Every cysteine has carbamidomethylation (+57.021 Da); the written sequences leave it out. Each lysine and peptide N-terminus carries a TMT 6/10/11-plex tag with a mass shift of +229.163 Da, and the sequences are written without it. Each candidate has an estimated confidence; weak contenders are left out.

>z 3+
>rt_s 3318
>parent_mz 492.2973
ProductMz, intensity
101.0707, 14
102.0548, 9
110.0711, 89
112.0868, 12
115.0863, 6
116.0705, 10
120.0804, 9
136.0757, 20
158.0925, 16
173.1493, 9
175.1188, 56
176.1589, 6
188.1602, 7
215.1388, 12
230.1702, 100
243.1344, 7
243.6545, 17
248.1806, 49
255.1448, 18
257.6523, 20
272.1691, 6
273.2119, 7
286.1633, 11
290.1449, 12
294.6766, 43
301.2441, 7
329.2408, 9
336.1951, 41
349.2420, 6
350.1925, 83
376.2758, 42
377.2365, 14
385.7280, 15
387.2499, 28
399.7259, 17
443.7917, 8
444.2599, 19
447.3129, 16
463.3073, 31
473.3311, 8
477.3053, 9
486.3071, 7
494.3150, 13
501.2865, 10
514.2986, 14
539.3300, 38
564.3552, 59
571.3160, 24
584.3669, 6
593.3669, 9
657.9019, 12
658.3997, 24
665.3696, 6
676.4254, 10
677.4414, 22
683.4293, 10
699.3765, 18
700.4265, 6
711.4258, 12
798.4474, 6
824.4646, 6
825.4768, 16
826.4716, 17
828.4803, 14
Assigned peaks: 376.2758: y1 +K, 463.3073: y2 +S, 564.3552: y3 +T, 677.4414: y4 +L, 377.2365: b1 +F, 514.2986: b2 +H, 257.6523: b2++, 571.3160: b3 +G, 286.1633: b3++, 699.3765: b4 +Q, 350.1925: b4++, 798.4474: b5 +V, 399.7259: b5++, 349.2420: a1, 486.3071: a2, 101.0707: imm(Q), 110.0711: imm(H), 120.0804: imm(F), 230.1702: intact tag
Possible identities:
* FHGQVLTSK, very strong, 99%
Modified residues: only the fixed ones
Chemical formula: C62[13C]8H113N15[15N]2O17
Precursor mass error: -0.6 ppm
Cleavages seen: 8 of 8
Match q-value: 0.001

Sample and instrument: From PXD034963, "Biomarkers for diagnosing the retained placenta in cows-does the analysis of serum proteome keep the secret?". Source species: Bos taurus. Sample conditions: material: serum; time: 12-24 h after calving; mixed groups: retained placenta and physiologic puerperium samples plus pooled internal standard. The proteins had been digested by trypsin. The measurements were made on Q Exactive.